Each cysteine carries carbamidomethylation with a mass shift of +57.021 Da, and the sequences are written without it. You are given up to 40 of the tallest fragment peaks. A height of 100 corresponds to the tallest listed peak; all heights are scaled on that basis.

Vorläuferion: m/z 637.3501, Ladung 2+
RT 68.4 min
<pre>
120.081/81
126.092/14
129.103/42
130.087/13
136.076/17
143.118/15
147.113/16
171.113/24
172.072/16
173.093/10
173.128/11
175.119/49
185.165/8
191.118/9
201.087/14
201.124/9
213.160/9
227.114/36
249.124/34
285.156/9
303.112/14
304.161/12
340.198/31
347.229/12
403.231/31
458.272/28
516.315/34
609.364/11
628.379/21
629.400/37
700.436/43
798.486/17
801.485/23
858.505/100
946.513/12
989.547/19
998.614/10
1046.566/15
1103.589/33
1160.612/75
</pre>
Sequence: IGGGMGTALIVER
Conf.: 99%
Other candidates: n/a
Modifications: none; Monoisotopic mass: 1272.6860 Da; Share of listed intensity explained: 57%; Order taken from the database: none
Fragment assignments:
- a2, 143.118
- b2, 171.113
- internal GGG, 172.072
- internal TA, 173.093
- y1, 175.119
- internal IV-CO, 185.165
- internal IV, 213.160
- b4, 285.156
- internal GGGM, 303.112
- y2, 304.161
- y3, 403.231
- y4, 516.315
- y5, 629.400
- y6, 700.436
- y7, 801.485
- y8, 858.505
- y9, 989.547
- y10, 1046.566
- y11, 1103.589
- y12, 1160.612

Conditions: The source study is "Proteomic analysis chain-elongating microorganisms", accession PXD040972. Sample details: organism: Clostridium kluyveri-dominated enrichment culture; material: cell pellet; medium: mineral medium. The digestion used trypsin. The mass spectrometer used was Q Exactive, with HCD as the fragmentation method.